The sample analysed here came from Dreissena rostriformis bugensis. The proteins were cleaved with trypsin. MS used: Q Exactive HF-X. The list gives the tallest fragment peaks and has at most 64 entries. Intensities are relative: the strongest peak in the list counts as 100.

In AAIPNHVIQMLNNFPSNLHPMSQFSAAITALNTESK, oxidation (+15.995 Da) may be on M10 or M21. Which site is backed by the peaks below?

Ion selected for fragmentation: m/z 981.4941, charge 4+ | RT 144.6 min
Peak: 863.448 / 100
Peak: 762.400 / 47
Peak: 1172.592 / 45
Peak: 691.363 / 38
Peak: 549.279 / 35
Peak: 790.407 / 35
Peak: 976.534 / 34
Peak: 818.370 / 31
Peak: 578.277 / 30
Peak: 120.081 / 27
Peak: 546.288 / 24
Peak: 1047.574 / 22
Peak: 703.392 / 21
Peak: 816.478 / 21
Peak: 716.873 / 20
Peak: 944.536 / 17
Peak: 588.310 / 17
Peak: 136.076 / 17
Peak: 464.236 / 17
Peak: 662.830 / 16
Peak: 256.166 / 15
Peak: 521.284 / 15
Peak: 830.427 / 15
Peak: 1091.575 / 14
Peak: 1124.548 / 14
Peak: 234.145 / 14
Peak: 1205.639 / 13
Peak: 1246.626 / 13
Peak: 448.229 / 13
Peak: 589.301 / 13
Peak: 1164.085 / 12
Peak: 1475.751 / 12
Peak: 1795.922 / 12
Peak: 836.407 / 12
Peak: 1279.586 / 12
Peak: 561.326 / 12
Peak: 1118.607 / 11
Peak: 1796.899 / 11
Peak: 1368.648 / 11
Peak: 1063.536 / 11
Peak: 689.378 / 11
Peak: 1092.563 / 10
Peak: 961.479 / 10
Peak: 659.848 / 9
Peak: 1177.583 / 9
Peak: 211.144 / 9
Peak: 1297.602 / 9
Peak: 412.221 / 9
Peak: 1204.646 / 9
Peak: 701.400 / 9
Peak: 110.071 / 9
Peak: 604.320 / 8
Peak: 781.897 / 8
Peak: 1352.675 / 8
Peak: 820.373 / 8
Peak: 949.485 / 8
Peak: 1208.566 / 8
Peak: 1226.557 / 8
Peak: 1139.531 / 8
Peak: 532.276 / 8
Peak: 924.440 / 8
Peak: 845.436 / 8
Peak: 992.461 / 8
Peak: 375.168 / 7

Ion(s) b10++ at 546.288, b14++ at 790.407 and y22++ at 1172.592: match for M10, no match for M21. So it is M10: AAIPNHVIQM(ox)LNNFPSNLHPMSQFSAAITALNTESK.

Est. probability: 99%
Identified fragments: 234.145 = y2, 464.236 = y4, 578.277 = y5, 691.363 = y6, 762.400 = y7, 863.448 = y8, 976.534 = y9, 1047.574 = y10, 1118.607 = y11, 1205.639 = y12, 1172.592 = y22++, 256.166 = b3, 604.320 = b6, 703.392 = b7, 816.478 = b8, 944.536 = b9, 1091.575 = b10, 546.288 = b10++, 1204.646 = b11, 659.848 = b12++, 716.873 = b13++, 790.407 = b14++, 845.436 = y8-H2O, 781.897 = b14-NH3++, 830.427 = b15-NH3++, 211.144 = internal-IP, 375.168 = internal-M(ox)LN, 412.221 = internal-PSNL, 448.229 = internal-PNHV, 549.279 = internal-PSNLH, 689.378 = internal-PNHVIQ, 110.071 = Imm-H, 120.081 = Imm-F